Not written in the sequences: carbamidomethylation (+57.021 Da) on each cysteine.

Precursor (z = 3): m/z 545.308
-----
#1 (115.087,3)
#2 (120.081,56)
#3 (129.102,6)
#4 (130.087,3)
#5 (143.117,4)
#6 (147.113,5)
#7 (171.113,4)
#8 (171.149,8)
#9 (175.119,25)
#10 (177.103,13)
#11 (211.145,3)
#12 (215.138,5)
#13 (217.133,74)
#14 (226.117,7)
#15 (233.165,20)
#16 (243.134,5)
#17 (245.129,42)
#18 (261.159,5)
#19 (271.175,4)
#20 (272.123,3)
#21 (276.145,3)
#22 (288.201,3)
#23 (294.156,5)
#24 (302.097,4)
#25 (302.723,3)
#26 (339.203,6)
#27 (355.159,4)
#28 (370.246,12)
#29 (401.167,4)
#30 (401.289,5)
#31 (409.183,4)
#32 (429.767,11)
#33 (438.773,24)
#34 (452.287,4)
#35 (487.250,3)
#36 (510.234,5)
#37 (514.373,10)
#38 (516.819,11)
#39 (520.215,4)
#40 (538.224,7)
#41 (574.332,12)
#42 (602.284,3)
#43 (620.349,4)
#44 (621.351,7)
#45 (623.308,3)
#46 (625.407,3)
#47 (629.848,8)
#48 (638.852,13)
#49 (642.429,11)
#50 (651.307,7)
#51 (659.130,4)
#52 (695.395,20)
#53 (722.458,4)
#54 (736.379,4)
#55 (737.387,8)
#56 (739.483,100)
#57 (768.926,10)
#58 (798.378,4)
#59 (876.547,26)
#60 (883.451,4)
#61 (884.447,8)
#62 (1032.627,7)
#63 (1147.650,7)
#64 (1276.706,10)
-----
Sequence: PFIEDGVHPQLLIR
Conf.: confident, 99%
Modifications: none
Intensity explained: 80%
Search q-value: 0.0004
Protein match: T-complex protein 1 subunit eta (cct-7, Q9TZS5)
Protein positions: 110-123
Protein's organism: Caenorhabditis elegans
Order taken from the database: G6-V7
Ions assigned:
-----
#1 (115.087,3) <?>
#2 (120.081,56) <immonium F>
#3 (129.102,6) <?>
#4 (130.087,3) <?>
#5 (143.117,4) <?>
#6 (147.113,5) <?>
#7 (171.113,4) <?>
#8 (171.149,8) <?>
#9 (175.119,25) <y1>
#10 (177.103,13) <?>
#11 (211.145,3) <?>
#12 (215.138,5) <int. IE-28>
#13 (217.133,74) <a2>
#14 (226.117,7) <int. PQ>
#15 (233.165,20) <int. FI-28>
#16 (243.134,5) <int. IE>
#17 (245.129,42) <b2>
#18 (261.159,5) <int. FI>
#19 (271.175,4) <y2-17>
#20 (272.123,3) <int. DGV>
#21 (276.145,3) <?>
#22 (288.201,3) <y2>
#23 (294.156,5) <int. GVH>
#24 (302.097,4) <int. EDG>
#25 (302.723,3) <?>
#26 (339.203,6) <int. PQL>
#27 (355.159,4) <?>
#28 (370.246,12) <y6^2>
#29 (401.167,4) <int. EDGV>
#30 (401.289,5) <y3>
#31 (409.183,4) <int. DGVH>
#32 (429.767,11) <?>
#33 (438.773,24) <y7^2>
#34 (452.287,4) <int. PQLL>
#35 (487.250,3) <b4>
#36 (510.234,5) <?>
#37 (514.373,10) <y4>
#38 (516.819,11) <y9^2>
#39 (520.215,4) <?>
#40 (538.224,7) <?>
#41 (574.332,12) <y10^2>
#42 (602.284,3) <b5>
#43 (620.349,4) <?>
#44 (621.351,7) <?>
#45 (623.308,3) <?>
#46 (625.407,3) <y5-17>
#47 (629.848,8) <y11-18^2>
#48 (638.852,13) <y11^2>
#49 (642.429,11) <y5>
#50 (651.307,7) <?>
#51 (659.130,4) <?>
#52 (695.395,20) <y12^2>
#53 (722.458,4) <y6-17>
#54 (736.379,4) <?>
#55 (737.387,8) <?>
#56 (739.483,100) <y6>
#57 (768.926,10) <y13^2>
#58 (798.378,4) <?>
#59 (876.547,26) <y7>
#60 (883.451,4) <?>
#61 (884.447,8) <?>
#62 (1032.627,7) <y9>
#63 (1147.650,7) <y10>
#64 (1276.706,10) <y11>
-----

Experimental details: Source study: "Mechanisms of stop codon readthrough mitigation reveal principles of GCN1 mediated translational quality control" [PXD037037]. The study's record names Caenorhabditis elegans and Homo sapiens. The digestion used trypsin. Fragment spectra were generated by HCD and measured on Q Exactive HF.